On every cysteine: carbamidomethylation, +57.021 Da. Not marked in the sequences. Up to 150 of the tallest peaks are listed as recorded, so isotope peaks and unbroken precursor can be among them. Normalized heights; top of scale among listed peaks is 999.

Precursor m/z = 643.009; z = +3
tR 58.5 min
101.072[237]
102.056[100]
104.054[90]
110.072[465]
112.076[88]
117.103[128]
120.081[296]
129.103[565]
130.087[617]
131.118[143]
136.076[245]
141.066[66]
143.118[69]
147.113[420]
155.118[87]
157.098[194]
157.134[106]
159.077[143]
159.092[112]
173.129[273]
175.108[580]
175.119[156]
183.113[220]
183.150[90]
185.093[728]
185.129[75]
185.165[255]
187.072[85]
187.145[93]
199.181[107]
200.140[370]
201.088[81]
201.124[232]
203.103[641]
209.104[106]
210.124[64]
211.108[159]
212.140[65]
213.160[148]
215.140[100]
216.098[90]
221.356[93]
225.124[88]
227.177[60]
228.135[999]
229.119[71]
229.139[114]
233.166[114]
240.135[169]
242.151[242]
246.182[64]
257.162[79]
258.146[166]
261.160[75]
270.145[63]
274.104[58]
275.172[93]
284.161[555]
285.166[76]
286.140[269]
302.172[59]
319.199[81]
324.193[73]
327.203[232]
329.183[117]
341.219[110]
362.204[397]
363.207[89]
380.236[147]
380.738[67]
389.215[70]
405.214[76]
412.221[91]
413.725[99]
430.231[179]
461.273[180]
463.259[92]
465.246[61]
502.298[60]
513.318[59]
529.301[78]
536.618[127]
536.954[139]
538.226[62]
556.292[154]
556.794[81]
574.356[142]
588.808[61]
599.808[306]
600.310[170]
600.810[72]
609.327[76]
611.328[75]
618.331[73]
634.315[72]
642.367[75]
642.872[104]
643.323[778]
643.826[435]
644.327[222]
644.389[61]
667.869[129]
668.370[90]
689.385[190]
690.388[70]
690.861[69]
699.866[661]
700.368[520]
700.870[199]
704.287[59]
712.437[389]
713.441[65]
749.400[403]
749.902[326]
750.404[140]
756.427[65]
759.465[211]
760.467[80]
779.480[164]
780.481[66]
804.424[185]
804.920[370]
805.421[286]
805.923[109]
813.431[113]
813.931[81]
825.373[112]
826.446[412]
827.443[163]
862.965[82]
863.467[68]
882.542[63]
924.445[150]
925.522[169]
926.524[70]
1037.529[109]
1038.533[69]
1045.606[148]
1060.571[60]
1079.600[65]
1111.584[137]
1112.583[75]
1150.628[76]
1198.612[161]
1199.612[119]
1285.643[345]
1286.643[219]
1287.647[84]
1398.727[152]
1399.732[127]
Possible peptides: {"TTVQVLSSGEVHDIVSQK": "99%"}
Molecular formula: C82H139N23O30
Intensity explained: 68%
Backbone bonds with an ion: 16 of 17
From protein: Sickle tail protein homolog (KIAA1217, Q5T5P2)
Position in protein: 1390-1407
Taxon: Homo sapiens
Precursor neutral mass: 1926.005 Da
Order taken from the database: G9-E10
Explained peaks: 228.14 int(VQ), 185.09 b2-H2O, 699.87 y13²⁺, 203.10 b2, 130.09 y1-NH3, 175.11 a2, 129.10 y1-H2O, 284.16 b3-H2O, 700.37 y13²⁺+i, 110.07 immonium H, 147.11 y1, 826.45 y7, 749.40 y14²⁺, 362.20 y3, 200.14 int(VQ-CO), 804.92 y15-NH3²⁺, 1285.64 y12, 749.90 y14²⁺+i, 599.81 y11²⁺, 805.42 y15-NH3²⁺+i, 173.13 int(TV-CO), 286.14 int(GEV), 185.17 int(VL-CO), 101.07 immonium Q, 201.12 int(TV), 327.20 int(VQV), 183.11 int(TV-H2O), 1286.64 y12+i, 700.87 y13²⁺+2i, 689.39 y6, 804.42 y15-H2O²⁺, 461.27 y4, 430.23 b4, 600.31 y11²⁺+i, 258.15 y2-NH3, 827.44 y7+i, 1198.61 y11, 211.11 int(EV-H2O), 556.29 y10²⁺, 1398.73 y13, 213.16 int(VL), 159.08 int(GE-CO), 574.36 y5, 750.40 y14²⁺+2i, 1111.58 y10, 1399.73 y13+i, 1199.61 y11+i, 329.18 int(TVQ), 229.14 int(VQ)+i, 813.43 y15²⁺, 341.22 int(QVL), 805.92 y15-NH3²⁺+2i, 1037.53 y9-NH3, 102.06 immonium E, 413.73 y7²⁺, 275.17 y2, 463.26 y8²⁺, 412.22 b4-H2O, 216.10 int(SQ), 363.21 y3+i, 187.07 int(GE), 1287.65 y12+2i, 862.97 y16²⁺, 813.93 y15²⁺+i, 556.79 y10²⁺+i, 257.16 y2-H2O, 529.30 b5, 609.33 y17³⁺, 285.17 b3-H2O+i, 405.21 y7-NH3²⁺, 1112.58 y10+i, 634.32 y12-H2O²⁺, 600.81 y11²⁺+2i, 229.12 int(EV), 690.39 y6+i, 690.86 y13-H2O²⁺, 1038.53 y9-NH3+i, 863.47 y16²⁺+i, 465.25 int(VHDI), 302.17 b3, 274.10 int(SGE)

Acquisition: Sample species: Homo sapiens. Recorded for this sample: material: bladder tissue; method: LC-MS/MS, Q Exactive HF. Fragmentation = HCD.